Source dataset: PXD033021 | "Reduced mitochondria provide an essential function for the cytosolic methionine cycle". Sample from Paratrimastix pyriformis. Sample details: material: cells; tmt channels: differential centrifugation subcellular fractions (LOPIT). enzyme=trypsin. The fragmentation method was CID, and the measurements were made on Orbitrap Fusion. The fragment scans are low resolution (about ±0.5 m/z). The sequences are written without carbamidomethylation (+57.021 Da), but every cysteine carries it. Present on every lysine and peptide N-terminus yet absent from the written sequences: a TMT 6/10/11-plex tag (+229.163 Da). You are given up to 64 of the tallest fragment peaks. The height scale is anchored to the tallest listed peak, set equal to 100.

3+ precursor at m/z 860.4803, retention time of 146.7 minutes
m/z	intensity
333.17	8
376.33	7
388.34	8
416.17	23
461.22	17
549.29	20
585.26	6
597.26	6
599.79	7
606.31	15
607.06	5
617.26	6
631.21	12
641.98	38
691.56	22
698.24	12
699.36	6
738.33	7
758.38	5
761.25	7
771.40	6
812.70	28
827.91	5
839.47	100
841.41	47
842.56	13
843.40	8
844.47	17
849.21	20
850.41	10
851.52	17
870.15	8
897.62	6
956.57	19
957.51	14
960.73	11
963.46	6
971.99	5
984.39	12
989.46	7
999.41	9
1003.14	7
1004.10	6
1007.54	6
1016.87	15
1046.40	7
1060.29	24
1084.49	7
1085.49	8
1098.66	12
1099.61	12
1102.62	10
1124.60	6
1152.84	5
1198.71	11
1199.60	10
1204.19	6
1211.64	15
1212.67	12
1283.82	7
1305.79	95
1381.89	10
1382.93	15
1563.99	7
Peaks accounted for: y3 at 333.17; y4 at 461.22; y6 at 631.21; y8 at 841.41; y9 at 956.57; y10 at 1084.49; y11 at 1198.71; y11^2 at 599.79; b3 at 585.26; b4 at 698.24; b7 at 999.41; b8 at 1098.66; b9 at 1211.64; b9^2 at 606.31; b10^2 at 641.98; b11 at 1381.89; b11^2 at 691.56; b13^2 at 812.70; b14^2 at 870.15; b18^2 at 1060.29; b20^2 at 1152.84; b4 iso1 at 699.36; y8 iso1 at 842.56; y9 iso1 at 957.51; b9 iso1 at 1212.67
Likeliest peptide: EILLN[Deamidated]GEVIAVNQDPLGIQGTR
Estimated confidence: 80%
Next best: none in contention